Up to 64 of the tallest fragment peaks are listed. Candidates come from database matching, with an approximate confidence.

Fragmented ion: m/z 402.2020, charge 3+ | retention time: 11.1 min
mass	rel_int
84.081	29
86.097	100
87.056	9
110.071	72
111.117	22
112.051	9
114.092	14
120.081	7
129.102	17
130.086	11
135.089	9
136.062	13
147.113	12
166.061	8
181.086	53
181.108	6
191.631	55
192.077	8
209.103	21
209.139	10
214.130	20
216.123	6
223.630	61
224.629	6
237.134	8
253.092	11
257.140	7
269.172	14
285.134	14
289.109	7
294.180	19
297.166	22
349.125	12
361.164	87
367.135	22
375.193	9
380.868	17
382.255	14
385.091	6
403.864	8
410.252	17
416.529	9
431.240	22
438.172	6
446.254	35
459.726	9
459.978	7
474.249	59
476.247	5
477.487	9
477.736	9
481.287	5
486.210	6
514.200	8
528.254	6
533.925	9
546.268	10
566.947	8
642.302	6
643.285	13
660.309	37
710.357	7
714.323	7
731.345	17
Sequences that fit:
#1 RGM[Oxidation]IANDHFK - 0.99
PTMs: oxidation on M3
Chemical formula: C51H81N17O15S
Error: +1.9 ppm
Explained intensity: 66%
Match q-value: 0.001
Protein: Dihydrolipoyl dehydrogenase (CCNA_00346, A0A0H3C3C8)
Protein positions: 293-302
Species: Caulobacter vibrioides
Precursor neutral mass: 1203.584 Da
Order not fixed by the main ion series: R1-G2
Peak assignments: y1 (147.113), y2 (294.180), y3 (431.240), y3++ (216.123), y4 (546.268), y5 (660.309), y6 (731.345), b2 (214.130), b3 (361.164), b3++ (181.086), b4 (474.249), y1-H2O (129.102), y1-NH3 (130.086), y5-NH3 (643.285), y6-NH3 (714.323), b3-CH4SO (297.166), b4-CH4SO (410.252), b5-CH4SO (481.287), b5-NH3 (528.254), b6-NH3 (642.302), b7-CH4SO (710.357), a4 (446.254), precursor-CH4SO+++ (380.868), int. DH (253.092), int. HF-CO (257.140), int. HF (285.134), int. NDH (367.135), int. ANDH (438.172), imm(K-NH3) (84.081), imm(L/I) (86.097), imm(N) (87.056), imm(H) (110.071), imm(F) (120.081)

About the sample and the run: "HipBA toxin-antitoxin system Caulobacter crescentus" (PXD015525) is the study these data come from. Origin (species): Caulobacter vibrioides NA1000. Sample details: strain: NA1000; material: cells; genotype: wild type; time: exponential phase; medium: PYE; extract: SCX fraction, IMAC phosphopeptide enrichment. The peptides come from proteins digested with trypsin. Spectra from Q Exactive, fragmentation method HCD.